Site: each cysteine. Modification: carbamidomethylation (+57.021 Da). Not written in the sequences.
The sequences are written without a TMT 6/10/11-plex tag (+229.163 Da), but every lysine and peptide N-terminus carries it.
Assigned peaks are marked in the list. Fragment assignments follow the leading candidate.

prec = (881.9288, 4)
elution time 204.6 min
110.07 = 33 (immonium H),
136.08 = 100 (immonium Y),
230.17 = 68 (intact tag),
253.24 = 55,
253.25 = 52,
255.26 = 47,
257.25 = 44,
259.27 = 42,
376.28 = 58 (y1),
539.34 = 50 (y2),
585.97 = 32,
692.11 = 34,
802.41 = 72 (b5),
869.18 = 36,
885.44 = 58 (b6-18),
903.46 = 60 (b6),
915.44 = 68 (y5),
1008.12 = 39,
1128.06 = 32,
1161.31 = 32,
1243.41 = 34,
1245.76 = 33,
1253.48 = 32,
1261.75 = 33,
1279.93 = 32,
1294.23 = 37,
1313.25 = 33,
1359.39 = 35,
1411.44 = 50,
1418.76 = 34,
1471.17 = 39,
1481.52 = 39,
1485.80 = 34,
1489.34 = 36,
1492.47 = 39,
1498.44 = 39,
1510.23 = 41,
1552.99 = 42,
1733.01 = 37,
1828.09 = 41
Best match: ENETVTYNVDEFYEHLVQAVSECYK, about even
Measured neutral mass: 3523.686 Da

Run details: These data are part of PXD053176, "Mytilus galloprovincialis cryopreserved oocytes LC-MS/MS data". The origin of the sample is Mytilus galloprovincialis. Experimental condition: material: oocytes; multiplexed conditions: seawater control, DMSO 1.5 M, ethylene glycol 1.5 M, each cryoprotectant with flash freezing or monitored slow freezing; fraction: 5. The digesting enzyme was trypsin. The measurements were made on LTQ Orbitrap Elite.